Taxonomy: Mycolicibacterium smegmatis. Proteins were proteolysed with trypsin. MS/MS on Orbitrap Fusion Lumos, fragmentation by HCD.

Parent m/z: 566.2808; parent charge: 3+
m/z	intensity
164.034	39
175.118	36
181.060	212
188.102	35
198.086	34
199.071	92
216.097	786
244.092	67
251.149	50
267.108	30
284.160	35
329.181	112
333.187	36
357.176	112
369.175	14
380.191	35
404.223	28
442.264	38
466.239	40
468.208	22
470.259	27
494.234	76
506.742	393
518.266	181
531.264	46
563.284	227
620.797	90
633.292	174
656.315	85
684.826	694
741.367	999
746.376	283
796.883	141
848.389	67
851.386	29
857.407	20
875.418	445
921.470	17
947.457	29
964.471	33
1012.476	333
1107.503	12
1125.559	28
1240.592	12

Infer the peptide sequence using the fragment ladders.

In neutral form, the 3+ precursor at m/z 566.2808 has a mass of 1695.821 Da.

Start at 19.018 (water plus a proton) and follow the y series from the C-terminus:
y1 175.118: +156.100 = R
y3 333.187: +158.069 = a gap consistent with A + S, or G + T
y4 404.223: +71.036 = A
y5 518.266: +114.043 = N
y6 633.292: +115.026 = D
y7 746.376: +113.084 = L/I
y8 875.418: +129.042 = E
y9 1012.476: +137.058 = H
y10 1125.559: +113.083 = L/I
y11 1240.592: +115.033 = D
From: last y ion; to: whole peptide (MH+); difference: 456.24 = an unread stretch

b series (read from the N-terminus; start 1.007, a proton):
b2 216.097: +215.090 = a gap consistent with N + T, or Q + S
b3 329.181: +113.084 = L/I

Joining the ladders at b 329.181 and y 1240.592: 128.06 = a gap consistent with Q, or A + G

Sequence with mass gaps: {215.090}L{128.06}DLHELDNA{158.069}R. Mass does not tell L from I, so L stands for either.

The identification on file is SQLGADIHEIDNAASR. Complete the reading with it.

Gap 215.090 -> SQ (215.091)
Gap 128.06 -> GA (128.059)
Gap 158.069 -> AS (158.069)
Total: 1695.818 Da calculated, 1695.821 Da from the precursor.

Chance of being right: 0.99
Marked peaks:
* 175.118 = y1
* 188.102 = a2
* 198.086 = b2-H2O
* 199.071 = b2-NH3
* 216.097 = b2
* 244.092 = int GAD
* 251.149 = int IH
* 267.108 = int HE
* 329.181 = b3
* 333.187 = y3
* 357.176 = int LGAD
* 369.175 = b4-NH3
* 380.191 = int IHE
* 404.223 = y4
* 506.742 = y9(2+)
* 518.266 = y5
* 563.284 = y10(2+)
* 620.797 = y11(2+)
* 633.292 = y6
* 656.315 = y12(2+)
* 684.826 = y13(2+)
* 741.367 = y14(2+)
* 746.376 = y7
* 796.883 = y15-NH3(2+)
* 857.407 = y8-H2O
* 875.418 = y8
* 1012.476 = y9
* 1125.559 = y10
* 1240.592 = y11